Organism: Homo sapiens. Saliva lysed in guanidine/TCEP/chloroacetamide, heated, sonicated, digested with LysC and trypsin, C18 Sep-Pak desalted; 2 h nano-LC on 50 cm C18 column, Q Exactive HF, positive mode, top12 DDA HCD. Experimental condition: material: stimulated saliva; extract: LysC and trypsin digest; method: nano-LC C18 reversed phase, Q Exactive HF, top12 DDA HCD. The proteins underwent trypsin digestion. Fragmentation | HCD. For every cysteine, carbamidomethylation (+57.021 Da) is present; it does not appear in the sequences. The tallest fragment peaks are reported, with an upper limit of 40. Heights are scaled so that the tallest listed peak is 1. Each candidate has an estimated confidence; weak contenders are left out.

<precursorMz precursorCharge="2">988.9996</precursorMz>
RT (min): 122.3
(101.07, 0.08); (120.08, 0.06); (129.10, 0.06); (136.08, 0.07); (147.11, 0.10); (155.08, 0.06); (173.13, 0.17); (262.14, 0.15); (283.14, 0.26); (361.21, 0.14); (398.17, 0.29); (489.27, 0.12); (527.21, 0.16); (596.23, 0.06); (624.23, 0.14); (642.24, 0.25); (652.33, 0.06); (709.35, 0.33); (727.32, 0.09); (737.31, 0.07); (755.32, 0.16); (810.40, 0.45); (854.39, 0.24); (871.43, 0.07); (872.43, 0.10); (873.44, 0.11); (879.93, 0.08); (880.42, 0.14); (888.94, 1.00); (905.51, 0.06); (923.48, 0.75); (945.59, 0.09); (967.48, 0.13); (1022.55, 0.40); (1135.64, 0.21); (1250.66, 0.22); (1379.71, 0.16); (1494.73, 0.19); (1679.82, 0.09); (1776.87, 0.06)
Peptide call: SLPGQN[Deamidated]EDLVLTGYQVDK
Estimated confidence: firm, 98%
Mods: deamidation on N6
Monoisotopic mass: 1975.9739 Da
Error: +5.5 ppm
Bond coverage: 15 of 17
From protein: Cystatin-A (CSTA, P01040)
Neutral mass: 1975.985 Da
Order taken from the database: S1-L2, G4-Q5
Annotated peaks:
ion	m/z
y16^2	888.94
y8	923.48
y7	810.40
y9	1022.55
y6	709.35
int(PGQN[Deamidated])	398.17
int(PGQ)	283.14
int(PGQN[Deamidated]ED)	642.24
y11	1250.66
y10	1135.64
y13	1494.73
a2	173.13
int(PGQN[Deamidated]E)	527.21
y12	1379.71
y2	262.14
y3	361.21
y16-17^2	880.42
y4	489.27
y1	147.11
b7	727.32
y15	1679.82
y16-18^2	879.93
imm(Q)	101.07
imm(Y)	136.08
int(PG)	155.08
y16	1776.87
y1-18	129.10
y5	652.33